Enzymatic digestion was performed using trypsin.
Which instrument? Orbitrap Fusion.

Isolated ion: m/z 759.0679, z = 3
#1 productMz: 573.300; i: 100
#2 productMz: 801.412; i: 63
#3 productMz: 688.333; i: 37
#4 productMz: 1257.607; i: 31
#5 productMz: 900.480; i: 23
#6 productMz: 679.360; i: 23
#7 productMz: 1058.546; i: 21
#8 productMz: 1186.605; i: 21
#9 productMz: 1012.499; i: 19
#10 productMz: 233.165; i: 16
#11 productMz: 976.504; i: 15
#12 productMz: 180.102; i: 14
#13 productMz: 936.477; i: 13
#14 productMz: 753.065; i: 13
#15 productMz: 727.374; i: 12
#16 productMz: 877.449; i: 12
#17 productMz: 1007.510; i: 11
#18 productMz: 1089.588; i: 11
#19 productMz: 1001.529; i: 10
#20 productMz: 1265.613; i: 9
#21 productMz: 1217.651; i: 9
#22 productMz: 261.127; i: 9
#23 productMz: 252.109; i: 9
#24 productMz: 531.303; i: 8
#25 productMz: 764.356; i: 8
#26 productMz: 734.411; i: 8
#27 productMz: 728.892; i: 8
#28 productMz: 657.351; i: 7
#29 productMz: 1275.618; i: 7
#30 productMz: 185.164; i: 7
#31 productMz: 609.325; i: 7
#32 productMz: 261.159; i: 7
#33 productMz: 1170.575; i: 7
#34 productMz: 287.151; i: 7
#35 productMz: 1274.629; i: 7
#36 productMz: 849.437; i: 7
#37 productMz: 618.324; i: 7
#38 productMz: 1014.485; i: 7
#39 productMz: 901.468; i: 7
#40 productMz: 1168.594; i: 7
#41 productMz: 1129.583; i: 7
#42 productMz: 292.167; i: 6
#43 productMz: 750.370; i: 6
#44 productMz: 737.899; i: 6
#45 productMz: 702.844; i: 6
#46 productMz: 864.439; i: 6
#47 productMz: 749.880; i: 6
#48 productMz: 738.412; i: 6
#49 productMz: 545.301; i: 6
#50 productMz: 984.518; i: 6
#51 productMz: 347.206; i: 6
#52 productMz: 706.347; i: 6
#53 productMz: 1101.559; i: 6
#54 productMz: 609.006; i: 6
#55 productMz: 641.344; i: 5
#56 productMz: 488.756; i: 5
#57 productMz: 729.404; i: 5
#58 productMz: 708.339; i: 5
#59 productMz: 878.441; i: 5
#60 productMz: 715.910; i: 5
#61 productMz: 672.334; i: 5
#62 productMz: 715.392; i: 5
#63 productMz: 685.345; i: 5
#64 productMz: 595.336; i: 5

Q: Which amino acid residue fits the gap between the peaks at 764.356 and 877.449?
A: Observed difference: 113.093. Matching residue: leucine or isoleucine (L/I). Residue mass: 113.084.

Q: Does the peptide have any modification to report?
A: None to report.

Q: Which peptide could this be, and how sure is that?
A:
* YKDNDKIVIGAGTVLDPETAR, high, 99%

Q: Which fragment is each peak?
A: 347.206: y3, 573.300: y5, 287.151: y5++, 688.333: y6, 801.412: y7, 900.480: y8, 1001.529: y9, 1058.546: y10, 1129.583: y11, 1186.605: y12, 292.167: b2, 764.356: b6, 877.449: b7, 976.504: b8, 488.756: b8++, 1089.588: b9, 545.301: b9++, 1217.651: b11, 609.325: b11++, 737.899: b14++, 1168.594: y12-H2O, 641.344: y13-H2O++, 679.360: b13-H2O++, 728.892: b14-H2O++, 753.065: p-H2O+++